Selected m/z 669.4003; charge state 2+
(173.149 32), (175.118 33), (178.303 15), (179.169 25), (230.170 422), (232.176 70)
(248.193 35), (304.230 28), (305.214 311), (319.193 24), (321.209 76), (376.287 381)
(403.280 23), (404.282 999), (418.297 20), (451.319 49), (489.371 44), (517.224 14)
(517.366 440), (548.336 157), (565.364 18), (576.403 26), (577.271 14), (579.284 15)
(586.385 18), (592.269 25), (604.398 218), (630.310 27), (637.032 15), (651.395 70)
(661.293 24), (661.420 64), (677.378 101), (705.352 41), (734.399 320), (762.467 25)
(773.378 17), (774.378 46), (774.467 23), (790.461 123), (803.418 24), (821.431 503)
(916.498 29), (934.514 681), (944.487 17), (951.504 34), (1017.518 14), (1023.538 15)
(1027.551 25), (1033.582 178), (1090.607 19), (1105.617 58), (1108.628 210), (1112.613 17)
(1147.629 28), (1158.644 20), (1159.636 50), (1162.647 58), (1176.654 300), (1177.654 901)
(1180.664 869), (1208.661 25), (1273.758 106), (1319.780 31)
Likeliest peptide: [TMTpro]-VLSGED[Dehydrated]K[TMTpro]
Conf.: probable
Modified residues: a TMTpro tag on the N-terminus, dehydration on D6 and a TMTpro tag on K7; Elemental formula: C47[13C]14H102N10[15N]4O18; Monoisotopic mass: 1336.7848 Da; Matched intensity: 52%; Backbone bonds with an ion: 6 of 6; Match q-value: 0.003; Measured neutral mass: 1336.786 Da
Explained peaks: 404.282 b1 | 934.514 y6 | 821.431 y5 | 517.366 b2 | 376.287 a1 | 734.399 y4 | 305.214 intact tag | 604.398 b3 | 548.336 y2 | 790.461 b5 | 677.378 y3 | 661.420 b4 | 451.319 y1 | 489.371 a2 | 916.498 y6-H2O | 576.403 a3 | 762.467 a5 | 803.418 y5-H2O | 586.385 b3-H2O

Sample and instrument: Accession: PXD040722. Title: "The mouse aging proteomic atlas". Derived from Mus musculus. Sample details: strain: C57BL/6J; genotype: wild type; mixed in run: ages 6, 15, 24 and 30 months. enzyme=trypsin. The peptides were measured on Orbitrap Fusion Lumos.